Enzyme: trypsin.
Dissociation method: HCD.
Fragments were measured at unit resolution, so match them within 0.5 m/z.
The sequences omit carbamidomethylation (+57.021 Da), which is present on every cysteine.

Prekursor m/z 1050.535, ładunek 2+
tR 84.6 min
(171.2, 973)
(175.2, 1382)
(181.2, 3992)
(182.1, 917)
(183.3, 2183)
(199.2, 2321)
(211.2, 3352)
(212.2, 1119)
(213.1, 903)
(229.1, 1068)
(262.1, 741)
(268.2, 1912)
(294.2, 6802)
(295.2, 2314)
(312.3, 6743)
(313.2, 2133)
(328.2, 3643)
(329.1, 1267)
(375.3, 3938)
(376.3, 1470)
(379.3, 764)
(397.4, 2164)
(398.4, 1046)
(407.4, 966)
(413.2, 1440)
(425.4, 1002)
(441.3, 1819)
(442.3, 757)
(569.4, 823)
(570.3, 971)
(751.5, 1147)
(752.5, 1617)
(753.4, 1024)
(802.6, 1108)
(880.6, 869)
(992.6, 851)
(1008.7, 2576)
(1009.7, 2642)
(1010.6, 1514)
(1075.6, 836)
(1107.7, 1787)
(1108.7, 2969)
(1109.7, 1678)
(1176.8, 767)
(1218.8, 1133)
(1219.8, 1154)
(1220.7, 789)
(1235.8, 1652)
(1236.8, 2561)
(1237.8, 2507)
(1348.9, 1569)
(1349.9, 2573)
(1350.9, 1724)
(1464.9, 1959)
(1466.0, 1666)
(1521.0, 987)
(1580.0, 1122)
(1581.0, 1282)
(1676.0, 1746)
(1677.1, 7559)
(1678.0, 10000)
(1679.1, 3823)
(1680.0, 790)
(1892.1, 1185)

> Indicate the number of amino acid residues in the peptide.
Its length is 18 residues.

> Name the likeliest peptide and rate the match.
LPTLPDDIQVQENFDLSR 0.99

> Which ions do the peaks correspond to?
294.2: b3-H2O
312.3: b3
375.3: y3
211.2: b2
1008.7: y8
1349.9: b12
183.3: a2
397.4: a4
1107.7: y9
1676.0: y14
1350.9: b12 13C
1235.8: y10
752.5: b7
1348.9: y11
175.2: y1
751.5: y6
1218.8: y10-NH3
753.4: b7 13C
425.4: b4
407.4: b4-H2O
880.6: y7
1075.6: b10-NH3
262.1: y2

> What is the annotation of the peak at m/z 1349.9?
That's b12 at m/z 1349.9, in other words the first 12 residues (LPTLPDDIQVQE), charge 1+.